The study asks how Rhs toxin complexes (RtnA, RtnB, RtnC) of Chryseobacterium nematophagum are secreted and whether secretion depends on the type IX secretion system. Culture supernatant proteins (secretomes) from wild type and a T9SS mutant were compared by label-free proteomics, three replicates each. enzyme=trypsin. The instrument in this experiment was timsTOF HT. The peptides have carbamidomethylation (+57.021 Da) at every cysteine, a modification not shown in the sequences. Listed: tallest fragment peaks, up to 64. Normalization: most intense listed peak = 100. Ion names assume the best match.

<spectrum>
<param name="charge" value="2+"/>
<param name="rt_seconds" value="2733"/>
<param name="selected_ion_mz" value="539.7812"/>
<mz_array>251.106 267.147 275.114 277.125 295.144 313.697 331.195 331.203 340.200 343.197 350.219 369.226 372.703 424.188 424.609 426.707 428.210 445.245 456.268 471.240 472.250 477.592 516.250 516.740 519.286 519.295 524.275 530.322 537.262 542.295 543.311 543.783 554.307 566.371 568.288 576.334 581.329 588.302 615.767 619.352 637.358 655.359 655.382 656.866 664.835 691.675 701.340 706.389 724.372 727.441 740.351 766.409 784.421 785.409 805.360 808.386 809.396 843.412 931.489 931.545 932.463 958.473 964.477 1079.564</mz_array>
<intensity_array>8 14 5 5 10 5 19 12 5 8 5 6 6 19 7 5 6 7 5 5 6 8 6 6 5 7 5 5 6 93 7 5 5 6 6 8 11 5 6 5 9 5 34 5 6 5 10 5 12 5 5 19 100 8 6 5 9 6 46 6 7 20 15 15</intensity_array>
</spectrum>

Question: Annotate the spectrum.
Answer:
267.147,a2
295.144,b2
331.195,y3
424.188,b3
428.210,y4-NH3
445.245,y4
524.275,y5-H2O
537.262,b4
542.295,y5
637.358,y6-H2O
655.382,y6
766.409,y7-H2O
784.421,y7
931.489,y8
932.463,b8

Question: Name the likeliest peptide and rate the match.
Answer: FFELPNPSK
P(correct): 99%
Close rivals: none

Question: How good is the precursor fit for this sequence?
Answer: Computed m/z 539.7820, giving -1.5 ppm error.

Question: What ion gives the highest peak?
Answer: m/z 784.421 is y7: the last 7 residues (ELPNPSK), charge 1+.